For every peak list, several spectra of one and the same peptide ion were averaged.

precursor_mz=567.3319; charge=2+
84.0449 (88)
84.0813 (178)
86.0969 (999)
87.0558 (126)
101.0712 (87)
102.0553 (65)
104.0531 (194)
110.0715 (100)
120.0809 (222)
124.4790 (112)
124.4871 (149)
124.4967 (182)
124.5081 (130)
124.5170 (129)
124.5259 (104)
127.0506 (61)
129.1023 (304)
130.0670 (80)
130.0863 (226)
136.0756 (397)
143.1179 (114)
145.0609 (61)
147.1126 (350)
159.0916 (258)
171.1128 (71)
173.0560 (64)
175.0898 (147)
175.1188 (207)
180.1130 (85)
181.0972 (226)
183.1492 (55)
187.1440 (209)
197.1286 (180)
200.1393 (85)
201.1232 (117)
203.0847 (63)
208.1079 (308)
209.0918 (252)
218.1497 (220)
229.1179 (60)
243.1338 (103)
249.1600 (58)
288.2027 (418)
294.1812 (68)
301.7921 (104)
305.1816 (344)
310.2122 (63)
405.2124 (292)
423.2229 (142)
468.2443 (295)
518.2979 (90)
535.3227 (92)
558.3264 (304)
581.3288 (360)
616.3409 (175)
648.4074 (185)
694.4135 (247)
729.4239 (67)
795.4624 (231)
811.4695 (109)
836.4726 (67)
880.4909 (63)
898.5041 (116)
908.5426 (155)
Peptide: QPLTLLYSAK (near certain)
Chemical formula: C53H88N12O15
Matched intensity: 55%
Protein: Uncharacterized protein YeaO (yeaO, P76243)
Location: 89-98
Order not fixed by the main ion series: Q1-P2
Interpreted peaks: immonium Q-NH3 at 84.0449, immonium K-NH3 at 84.0813, immonium L/I at 86.0969, a1 at 101.0712, y1-H2O at 129.1023, y1-NH3 at 130.0863, immonium Y at 136.0756, y1 at 147.1126, y2-H2O at 200.1393, y2-NH3 at 201.1232, b2-H2O at 208.1079, b2-NH3 at 209.0918, y2 at 218.1497, y3 at 305.1816, b4-NH3 at 423.2229, y4 at 468.2443, b5-H2O at 535.3227, prec-H2O++ at 558.3264, y5 at 581.3288, b6-H2O at 648.4074, y6 at 694.4135, y7 at 795.4624, b7-H2O at 811.4695, b8-H2O at 898.5041, y8 at 908.5426

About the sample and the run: In terms of species, the sample is from Escherichia coli. The data were collected using HCD fragmentation.